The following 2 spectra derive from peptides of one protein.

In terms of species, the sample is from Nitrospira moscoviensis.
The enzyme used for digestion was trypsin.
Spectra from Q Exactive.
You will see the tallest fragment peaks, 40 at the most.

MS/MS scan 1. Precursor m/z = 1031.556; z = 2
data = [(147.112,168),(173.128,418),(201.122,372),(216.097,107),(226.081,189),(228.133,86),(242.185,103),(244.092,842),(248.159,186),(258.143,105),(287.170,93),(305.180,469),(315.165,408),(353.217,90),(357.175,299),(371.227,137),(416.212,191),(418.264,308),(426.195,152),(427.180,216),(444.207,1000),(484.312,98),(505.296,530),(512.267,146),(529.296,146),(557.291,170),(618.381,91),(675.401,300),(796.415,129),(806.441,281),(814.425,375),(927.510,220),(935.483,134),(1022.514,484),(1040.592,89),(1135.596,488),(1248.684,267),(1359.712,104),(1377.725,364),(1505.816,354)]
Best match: SLNEIKEILSEMGLSLGTK
Certainty: 99%
Also possible: none
Interpreted peaks:
mz,ion
147.112,y1
173.128,a2
201.122,b2
216.097,internal NE-CO
226.081,internal NE-H2O
228.133,internal LN
242.185,internal IK
244.092,internal NE
248.159,y2
258.143,internal KE
287.170,a3
305.180,y3
315.165,b3
353.217,internal EIK-H2O
357.175,internal LNE
371.227,internal EIK
416.212,a4
418.264,y4
426.195,b4-H2O
427.180,b4-NH3
444.207,b4
484.312,internal IKEI
505.296,y5
529.296,a5
557.291,b5
618.381,y6
675.401,y7
796.415,b7-H2O
806.441,y8
814.425,b7
927.510,b8
935.483,y9
1022.514,y10
1040.592,b9
1135.596,y11
1248.684,y12
1359.712,y13-H2O
1377.725,y13
1505.816,y14

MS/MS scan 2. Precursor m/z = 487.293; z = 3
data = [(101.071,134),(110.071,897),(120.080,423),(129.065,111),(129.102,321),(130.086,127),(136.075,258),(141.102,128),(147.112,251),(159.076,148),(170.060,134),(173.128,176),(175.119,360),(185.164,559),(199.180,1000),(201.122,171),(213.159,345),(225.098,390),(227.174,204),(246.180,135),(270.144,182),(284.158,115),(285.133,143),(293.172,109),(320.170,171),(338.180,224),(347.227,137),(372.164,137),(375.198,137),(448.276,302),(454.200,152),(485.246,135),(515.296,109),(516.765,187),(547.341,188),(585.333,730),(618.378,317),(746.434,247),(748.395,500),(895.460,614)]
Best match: VLLSSLTGAAVTTVK
Certainty: 99%
Also possible: none
Interpreted peaks:
mz,ion
129.102,y1-H2O
130.086,y1-NH3
147.112,y1
185.164,a2
213.159,b2
246.180,y2
347.227,y3
448.276,y4
515.296,y11-H2O(2+)
547.341,y5
618.378,y6
746.434,y8
Another precursor seems to contribute: LILSHFYPLAER (3+, m/z 486.94): y1 175.119, b2 227.174, y3 375.198, y5 585.333, y6 748.395, y7 895.460

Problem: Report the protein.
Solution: DNA-directed RNA polymerase subunit alpha (rpoA, A0A0K2G9L2).

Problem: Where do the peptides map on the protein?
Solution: VLLSSLTGAAVTTVK (48-62), SLNEIKEILSEMGLSLGTK (301-319).

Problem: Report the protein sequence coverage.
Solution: The peptides include 34 of the 332 residues of the protein (10%).